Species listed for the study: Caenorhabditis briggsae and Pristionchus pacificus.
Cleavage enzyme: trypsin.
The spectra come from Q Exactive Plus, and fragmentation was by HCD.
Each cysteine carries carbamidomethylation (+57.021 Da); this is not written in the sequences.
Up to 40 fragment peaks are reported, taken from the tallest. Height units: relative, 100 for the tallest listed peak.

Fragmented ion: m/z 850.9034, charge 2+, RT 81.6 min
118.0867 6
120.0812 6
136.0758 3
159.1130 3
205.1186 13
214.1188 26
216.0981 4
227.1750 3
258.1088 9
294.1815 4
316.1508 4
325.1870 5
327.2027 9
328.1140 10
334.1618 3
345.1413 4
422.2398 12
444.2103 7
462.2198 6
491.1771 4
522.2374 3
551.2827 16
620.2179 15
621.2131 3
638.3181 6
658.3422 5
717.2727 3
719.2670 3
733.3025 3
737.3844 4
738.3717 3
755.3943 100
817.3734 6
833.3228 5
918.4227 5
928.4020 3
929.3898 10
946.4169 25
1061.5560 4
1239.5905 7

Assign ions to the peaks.
y1+: 118.0867
y2+: 205.1186
y3+: 334.1618
y4+: 462.2198
y6+: 658.3422
y7+: 755.3943
b2+: 214.1188
b3+: 327.2027
b7+: 817.3734
b8+: 946.4169
b11+: 1239.5905
y3-H2O+: 316.1508
y4-H2O+: 444.2103
y7-H2O+: 737.3844
y7-NH3+: 738.3717
b8-H2O+: 928.4020
b8-NH3+: 929.3898
a8+: 918.4227
internal QE: 258.1088
internal PPV: 294.1815
internal NLP: 325.1870
internal PDD: 328.1140
internal QES: 345.1413
internal PPVQ: 422.2398
internal PDDY: 491.1771
internal PPVQE: 551.2827
internal PDDYE: 620.2179
internal PPVQES: 638.3181
internal PDDYEP: 717.2727
Y immonium: 136.0758

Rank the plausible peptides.
VNLPDDYEPPVQESV 99%

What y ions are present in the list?
y1, y2, y3, y4, y6 and y7.